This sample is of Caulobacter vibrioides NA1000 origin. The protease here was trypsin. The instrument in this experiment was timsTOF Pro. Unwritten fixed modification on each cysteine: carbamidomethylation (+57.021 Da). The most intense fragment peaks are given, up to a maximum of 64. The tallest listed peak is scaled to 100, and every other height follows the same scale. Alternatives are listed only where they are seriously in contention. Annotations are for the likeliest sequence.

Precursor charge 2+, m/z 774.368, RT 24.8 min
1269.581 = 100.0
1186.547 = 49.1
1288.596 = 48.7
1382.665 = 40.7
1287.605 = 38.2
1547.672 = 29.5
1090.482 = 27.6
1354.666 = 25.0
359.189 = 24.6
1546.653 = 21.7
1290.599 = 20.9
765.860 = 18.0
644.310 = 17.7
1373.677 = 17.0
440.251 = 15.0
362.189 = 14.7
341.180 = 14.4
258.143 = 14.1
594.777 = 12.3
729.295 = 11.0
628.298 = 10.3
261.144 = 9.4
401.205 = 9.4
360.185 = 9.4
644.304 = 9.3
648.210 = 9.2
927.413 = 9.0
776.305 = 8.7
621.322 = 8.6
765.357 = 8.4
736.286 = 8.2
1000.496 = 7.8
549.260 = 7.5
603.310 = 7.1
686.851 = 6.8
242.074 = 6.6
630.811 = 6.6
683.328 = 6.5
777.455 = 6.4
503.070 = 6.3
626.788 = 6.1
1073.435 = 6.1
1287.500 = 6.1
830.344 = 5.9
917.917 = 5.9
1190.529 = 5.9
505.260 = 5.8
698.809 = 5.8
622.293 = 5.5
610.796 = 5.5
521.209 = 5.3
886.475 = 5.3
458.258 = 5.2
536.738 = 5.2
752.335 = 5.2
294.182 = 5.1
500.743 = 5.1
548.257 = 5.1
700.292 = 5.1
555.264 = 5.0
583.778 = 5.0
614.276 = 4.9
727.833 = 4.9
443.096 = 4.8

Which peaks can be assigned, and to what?
y2 +IE (261.144), y3 +T (362.189), y5 +GE (548.257), y9 (927.413), y10 +Y (1090.482), y12 +TV (1290.599), b3 +TGV (258.143), b4 +T (359.189), b5 +V (458.258), b6 +Y (621.322), b10 (1000.496), b10++ (500.743), b12 +GE (1186.547), b13 +T (1287.605), b13++ (644.304), y10-NH3 (1073.435), y10-H2O++ (536.738), b4-H2O (341.180), b5-H2O (440.251), b6-H2O (603.310), b13-H2O (1269.581), b14-H2O (1382.665), prec-H2O++ (765.357), prec-NH3++ (765.860), int. GETI (401.205)

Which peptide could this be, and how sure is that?
TGVTVYGHANGETIE
Match confidence: almost certain

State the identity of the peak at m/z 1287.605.
mz=1287.605; ion=b13; description=the first 13 residues (TGVTVYGHANGET), charge 1+

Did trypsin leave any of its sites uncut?
No missed sites.